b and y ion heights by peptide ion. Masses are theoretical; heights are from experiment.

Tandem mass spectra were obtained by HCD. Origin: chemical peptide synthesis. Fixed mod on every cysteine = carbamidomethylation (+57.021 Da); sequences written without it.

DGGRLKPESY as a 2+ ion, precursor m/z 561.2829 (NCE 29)
    503.77:999 [y9^2]
    627.36:879 [b6]
    495.21:529 [y4]
    470.75:430 [b9^2]
    427.23:350 [b8^2]
    269.11:260 [y2]
    853.45:250 [b8]
    182.08:110 [y1]
    499.26:80 [b5]
    362.71:60 [b7^2]
    386.18:60 [b4]
    623.30:40 [y5]
    736.39:30 [y6]
    173.06:20 [b2]
    398.16:20 [y3]
    475.26:20 [y8^2]
    724.41:20 [b7]
    940.48:20 [b9]

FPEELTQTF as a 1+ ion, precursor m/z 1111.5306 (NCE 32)
    503.21:999 [b4]
    616.30:529 [b5]
    245.13:360 [b2]
    374.17:330 [b3]
    717.35:280 [b6]
    845.40:210 [b7]
    946.45:130 [b8]
    166.09:80 [y1]
    395.19:70 [y3]

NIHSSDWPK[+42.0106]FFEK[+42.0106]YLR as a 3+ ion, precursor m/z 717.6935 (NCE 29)
    1044.55:999 [y7]
    897.48:809 [y6]
    656.36:709 [y9^2]
    840.36:629 [b7]
    750.41:420 [y5]
    654.28:370 [b6]
    621.37:270 [y4]
    175.12:200 [y1]
    451.27:200 [y3]
    1214.66:190 [y8]
    1107.52:170 [b9]
    288.20:110 [y2]
    365.19:100 [b3]
    449.25:90 [y6^2]
    1311.71:70 [y9]
    554.26:40 [b9^2]
    937.42:40 [b8]
    452.23:30 [b4]

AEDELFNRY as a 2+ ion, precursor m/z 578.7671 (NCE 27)
    956.45:999 [y7]
    599.29:929 [y4]
    712.38:539 [y5]
    201.09:460 [b2]
    452.23:310 [y3]
    841.42:280 [y6]
    316.11:250 [b3]
    445.16:180 [b4]
    558.24:80 [b5]
    338.18:60 [y2]
    1085.49:40 [y8]
    182.08:30 [y1]
    975.45:30 [b8]
    488.23:20 [b8^2]
    356.69:10 [y5^2]
    543.25:10 [y8^2]
    705.31:10 [b6]

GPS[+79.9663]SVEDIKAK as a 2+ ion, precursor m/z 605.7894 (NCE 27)
    889.50:999 [y8]
    703.40:829 [y6]
    802.47:390 [y7]
    993.43:330 [b9]
    218.15:320 [y2]
    459.33:300 [y4]
    346.24:290 [y3]
    147.11:240 [y1]
    574.36:180 [y5]
    1064.47:140 [b10]
    409.11:70 [b4]